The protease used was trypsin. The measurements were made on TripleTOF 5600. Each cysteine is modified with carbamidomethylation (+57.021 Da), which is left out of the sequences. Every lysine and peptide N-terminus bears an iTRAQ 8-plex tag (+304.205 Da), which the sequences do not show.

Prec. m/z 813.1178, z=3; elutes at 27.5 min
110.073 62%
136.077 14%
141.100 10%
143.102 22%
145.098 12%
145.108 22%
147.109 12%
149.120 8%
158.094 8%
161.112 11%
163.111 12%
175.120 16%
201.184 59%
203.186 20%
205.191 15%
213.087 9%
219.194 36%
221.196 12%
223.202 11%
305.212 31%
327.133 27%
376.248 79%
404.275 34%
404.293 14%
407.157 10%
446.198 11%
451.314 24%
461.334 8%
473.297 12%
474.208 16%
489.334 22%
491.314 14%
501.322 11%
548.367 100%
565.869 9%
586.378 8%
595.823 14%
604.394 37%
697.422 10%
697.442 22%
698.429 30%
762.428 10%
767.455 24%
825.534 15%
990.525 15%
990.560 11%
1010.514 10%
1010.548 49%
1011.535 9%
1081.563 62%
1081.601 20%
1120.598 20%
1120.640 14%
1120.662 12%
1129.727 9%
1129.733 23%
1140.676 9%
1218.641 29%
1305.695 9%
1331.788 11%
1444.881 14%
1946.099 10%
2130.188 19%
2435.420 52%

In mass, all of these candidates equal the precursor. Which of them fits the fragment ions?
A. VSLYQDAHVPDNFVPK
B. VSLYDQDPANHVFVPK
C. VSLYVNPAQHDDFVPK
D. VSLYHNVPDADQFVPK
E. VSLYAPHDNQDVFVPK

Answer: A
b and y ions matched: 10 for A, 7 for B, 6 for C, 6 for D and 6 for E.

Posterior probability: 0.99
Annotation: 110.073 (imm. H); 136.077 (imm. Y); 305.212 (cleaved tag); 404.275 (b1); 407.157 (int YQD); 451.314 (y1); 473.297 (b2-H2O); 491.314 (b2); 548.367 (y2); 586.378 (b3-H2O); 604.394 (b3); 767.455 (b4); 1010.548 (b6); 1081.601 (b7); 1120.640 (y7); 1218.641 (b8)
Likely also present: AIGSELDLSDKPVGLGVR, 3+, precursor 812.14. Ions: 175.120 (y1); 489.334 (b2); 762.428 (b5); 1129.733 (y8); 1331.788 (y10); 1444.881 (y11)